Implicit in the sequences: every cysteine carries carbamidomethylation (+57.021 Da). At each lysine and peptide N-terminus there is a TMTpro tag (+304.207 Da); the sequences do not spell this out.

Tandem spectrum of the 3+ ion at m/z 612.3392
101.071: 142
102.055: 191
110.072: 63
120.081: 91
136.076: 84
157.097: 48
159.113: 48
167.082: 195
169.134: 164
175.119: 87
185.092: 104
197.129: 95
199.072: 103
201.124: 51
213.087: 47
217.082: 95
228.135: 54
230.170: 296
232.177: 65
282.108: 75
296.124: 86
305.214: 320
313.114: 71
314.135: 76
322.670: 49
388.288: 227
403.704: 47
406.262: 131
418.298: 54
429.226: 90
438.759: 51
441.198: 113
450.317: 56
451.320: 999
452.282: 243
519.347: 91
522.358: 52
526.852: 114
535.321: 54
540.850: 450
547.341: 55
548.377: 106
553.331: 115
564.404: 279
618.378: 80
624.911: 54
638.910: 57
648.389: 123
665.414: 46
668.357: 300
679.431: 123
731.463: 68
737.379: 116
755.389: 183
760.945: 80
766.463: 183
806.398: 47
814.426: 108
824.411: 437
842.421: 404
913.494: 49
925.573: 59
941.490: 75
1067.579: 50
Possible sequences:
#1 FTDSSVQSDIK (very high, 99%)
Modifications: only the fixed ones | Error: -0.6 ppm | Bonds covered: 10 of 10 | Order taken from the database: none
Fragment matches:
101.071: 142 (immonium Q)
102.055: 191 (unknown)
110.072: 63 (unknown)
120.081: 91 (immonium F)
136.076: 84 (unknown)
157.097: 48 (unknown)
159.113: 48 (unknown)
167.082: 195 (unknown)
169.134: 164 (unknown)
175.119: 87 (unknown)
185.092: 104 (unknown)
197.129: 95 (unknown)
199.072: 103 (TD-H2O internal)
201.124: 51 (unknown)
213.087: 47 (unknown)
217.082: 95 (TD internal)
228.135: 54 (VQ internal)
230.170: 296 (unknown)
232.177: 65 (unknown)
282.108: 75 (unknown)
296.124: 86 (unknown)
305.214: 320 (tag ion)
313.114: 71 (unknown)
314.135: 76 (unknown)
322.670: 49 (unknown)
388.288: 227 (unknown)
403.704: 47 (unknown)
406.262: 131 (unknown)
418.298: 54 (unknown)
429.226: 90 (unknown)
438.759: 51 (y(5)-H2O++)
441.198: 113 (unknown)
450.317: 56 (unknown)
451.320: 999 (y(1))
452.282: 243 (b(1))
519.347: 91 (unknown)
522.358: 52 (unknown)
526.852: 114 (unknown)
535.321: 54 (b(2)-H2O)
540.850: 450 (unknown)
547.341: 55 (unknown)
548.377: 106 (unknown)
553.331: 115 (b(2))
564.404: 279 (y(2))
618.378: 80 (unknown)
624.911: 54 (unknown)
638.910: 57 (unknown)
648.389: 123 (unknown)
665.414: 46 (unknown)
668.357: 300 (b(3))
679.431: 123 (y(3))
731.463: 68 (unknown)
737.379: 116 (b(4)-H2O)
755.389: 183 (b(4))
760.945: 80 (unknown)
766.463: 183 (y(4))
806.398: 47 (unknown)
814.426: 108 (a(5))
824.411: 437 (b(5)-H2O)
842.421: 404 (b(5))
913.494: 49 (a(6))
925.573: 59 (unknown)
941.490: 75 (b(6))
1067.579: 50 (unknown)

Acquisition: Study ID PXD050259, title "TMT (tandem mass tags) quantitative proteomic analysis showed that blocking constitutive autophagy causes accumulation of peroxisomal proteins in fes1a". Sample organism: Arabidopsis thaliana. Recorded for this sample: material: seedlings; medium: MS solid medium. Peptides were produced with trypsin as the protease. For these measurements the instrument was Q Exactive HF and fragmentation was done by HCD.